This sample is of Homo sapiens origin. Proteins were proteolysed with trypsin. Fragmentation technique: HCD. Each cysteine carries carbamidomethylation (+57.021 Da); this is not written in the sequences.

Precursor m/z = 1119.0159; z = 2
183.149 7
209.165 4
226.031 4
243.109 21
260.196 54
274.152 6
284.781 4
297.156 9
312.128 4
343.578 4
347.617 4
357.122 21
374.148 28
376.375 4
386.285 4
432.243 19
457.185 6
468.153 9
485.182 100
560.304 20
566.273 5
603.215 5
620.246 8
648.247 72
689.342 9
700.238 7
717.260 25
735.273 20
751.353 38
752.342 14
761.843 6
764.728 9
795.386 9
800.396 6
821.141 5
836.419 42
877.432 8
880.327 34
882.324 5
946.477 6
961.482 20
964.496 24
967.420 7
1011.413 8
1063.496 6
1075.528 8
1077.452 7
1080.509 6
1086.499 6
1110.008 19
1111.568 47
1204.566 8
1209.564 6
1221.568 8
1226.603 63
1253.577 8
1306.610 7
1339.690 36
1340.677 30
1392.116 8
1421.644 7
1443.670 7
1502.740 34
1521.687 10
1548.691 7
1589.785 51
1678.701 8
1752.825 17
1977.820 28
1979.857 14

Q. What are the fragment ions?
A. 260.196 [y2 +IK], 432.243 [y4 +GD], 560.304 [y5 +Q], 689.342 [y6 +E], 836.419 [y7 +F], 964.496 [y8 +K], 1111.568 [y9 +F], 1226.603 [y10 +D], 1339.690 [y11 +I], 1502.740 [y12 +Y], 1589.785 [y13 +S], 795.386 [y13++], 1752.825 [y14 +Y], 1063.496 [y17++ +MNQ], 357.122 [b3 +[Gln->pyro-Glu]-QMN], 485.182 [b4 +Q], 648.247 [b5 +Y], 735.273 [b6 +S], 1011.413 [b8 +YI], 1548.691 [b12], 1977.820 [b16], 1209.564 [y10-NH3], 468.153 [b4-NH3], 717.260 [b6-H2O], 880.327 [b7-H2O], 457.185 [a4], 620.246 [a5], 1110.008 [parent-H2O++], 243.109 [internal NQ], 374.148 [internal MNQ]

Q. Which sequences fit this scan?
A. [Gln->pyro-Glu]-QMNQYSYIDFKFEQGDIK [confident, 99%]

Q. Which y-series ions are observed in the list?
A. y2, y4, y5, y6, y7, y8, y9, y10, y11, y12, y13, y14 and y17.

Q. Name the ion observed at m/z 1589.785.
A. m/z 1589.785 is identified as y13, representing the last 13 residues (SYIDFKFEQGDIK), charge 1+.